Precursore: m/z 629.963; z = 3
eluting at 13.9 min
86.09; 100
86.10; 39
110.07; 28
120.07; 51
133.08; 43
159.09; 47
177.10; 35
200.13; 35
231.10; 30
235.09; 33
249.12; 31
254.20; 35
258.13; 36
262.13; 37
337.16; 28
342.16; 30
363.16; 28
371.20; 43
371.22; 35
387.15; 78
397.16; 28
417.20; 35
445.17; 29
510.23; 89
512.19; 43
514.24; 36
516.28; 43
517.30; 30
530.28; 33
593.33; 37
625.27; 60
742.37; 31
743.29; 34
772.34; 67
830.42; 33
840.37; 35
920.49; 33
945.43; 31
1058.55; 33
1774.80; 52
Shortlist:
#1 INNTHFQFLFDFGMR as its M+1 isotope (unlikely)
Measured neutral mass: 1886.867 Da (M+1 peak)
Peak assignments:
625.27 → y5
772.34 → y6

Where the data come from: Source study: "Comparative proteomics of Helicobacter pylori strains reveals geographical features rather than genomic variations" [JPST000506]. Experimental condition: organism: Helicobacter pylori. Digestion: trypsin.